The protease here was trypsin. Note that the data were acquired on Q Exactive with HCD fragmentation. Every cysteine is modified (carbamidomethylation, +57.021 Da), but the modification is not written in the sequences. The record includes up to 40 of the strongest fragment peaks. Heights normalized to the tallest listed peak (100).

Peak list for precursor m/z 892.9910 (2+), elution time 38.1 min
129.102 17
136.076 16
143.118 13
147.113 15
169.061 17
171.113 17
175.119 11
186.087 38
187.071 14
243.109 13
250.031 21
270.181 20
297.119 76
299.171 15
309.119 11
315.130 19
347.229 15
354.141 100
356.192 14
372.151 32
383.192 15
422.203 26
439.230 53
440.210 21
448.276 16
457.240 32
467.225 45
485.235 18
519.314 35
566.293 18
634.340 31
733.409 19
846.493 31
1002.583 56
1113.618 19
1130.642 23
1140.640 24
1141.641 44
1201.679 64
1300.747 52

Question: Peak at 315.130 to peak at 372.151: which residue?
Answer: The interval measures 57.021 and matches glycine (G), residue mass 57.021.

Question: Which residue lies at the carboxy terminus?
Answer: Lysine (K)

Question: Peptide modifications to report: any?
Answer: No modification to report.

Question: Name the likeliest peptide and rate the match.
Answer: EGQGIVAQGVLVDATTVK (confidence 99%)

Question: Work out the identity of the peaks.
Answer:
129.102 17 y1-H2O
136.076 16 ?
143.118 13 GI-CO internal
147.113 15 y1
169.061 17 b2-H2O
171.113 17 GI internal
175.119 11 ?
186.087 38 GQ internal
187.071 14 b2
243.109 13 GQG internal
250.031 21 ?
270.181 20 GIV internal
297.119 76 b3-H2O
299.171 15 QGI internal
309.119 11 ?
315.130 19 b3
347.229 15 y3
354.141 100 b4-H2O
356.192 14 GQGI internal
372.151 32 b4
383.192 15 ?
422.203 26 ?
439.230 53 ?
440.210 21 ?
448.276 16 y4
457.240 32 a5
467.225 45 b5-H2O
485.235 18 b5
519.314 35 y5
566.293 18 b6-H2O
634.340 31 y6
733.409 19 y7
846.493 31 y8
1002.583 56 y10
1113.618 19 y11-NH3
1130.642 23 y11
1140.640 24 ?
1141.641 44 ?
1201.679 64 y12
1300.747 52 y13

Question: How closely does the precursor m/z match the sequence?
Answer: m/z (calc) = 892.9913; error = -0.3 ppm.

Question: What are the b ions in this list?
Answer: b2, b3, b4 and b5.